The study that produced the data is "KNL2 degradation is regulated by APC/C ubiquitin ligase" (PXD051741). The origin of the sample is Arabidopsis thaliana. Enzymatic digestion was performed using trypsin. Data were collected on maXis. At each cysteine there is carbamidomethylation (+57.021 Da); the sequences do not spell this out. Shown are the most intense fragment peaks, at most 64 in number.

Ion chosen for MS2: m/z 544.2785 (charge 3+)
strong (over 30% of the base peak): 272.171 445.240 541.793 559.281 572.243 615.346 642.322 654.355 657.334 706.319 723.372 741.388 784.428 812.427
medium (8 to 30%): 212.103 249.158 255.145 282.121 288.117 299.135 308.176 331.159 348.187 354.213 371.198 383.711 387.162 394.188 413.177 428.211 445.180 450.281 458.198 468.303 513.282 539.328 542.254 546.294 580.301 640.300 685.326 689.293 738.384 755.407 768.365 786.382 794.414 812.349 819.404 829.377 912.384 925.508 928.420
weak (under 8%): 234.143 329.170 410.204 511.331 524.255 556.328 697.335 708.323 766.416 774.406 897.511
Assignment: RPITADSALM[+15.9949]NPNSK
Estimated probability: 0.99
Also possible: -
Molecular formula: C67H115N21O24S | Calculated monoisotopic mass: 1629.8145 Da | Error: -0.5 ppm | Backbone bonds with an ion: 9 of 14 | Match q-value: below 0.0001 | Order not shown by the fragments: R1-A5, S14-K15
Peak assignments:
234.14 → y2
348.19 → y3
445.24 → y4
559.28 → y5
706.32 → y6
819.40 → y7
410.20 → y7 2+
539.33 → b5
654.36 → b6
741.39 → b7
371.20 → b7 2+
812.43 → b8
925.51 → b9
642.32 → b12 2+
331.16 → y3-NH3
428.21 → y4-NH3
542.25 → y5-NH3
689.29 → y6-NH3
755.41 → y7-CH4SO
450.28 → b4-H2O
723.37 → b7-H2O
794.41 → b8-H2O
511.33 → a5
784.43 → a8
897.51 → a9
212.10 → int NP
288.12 → int TAD
299.14 → int PNS
413.18 → int NPNS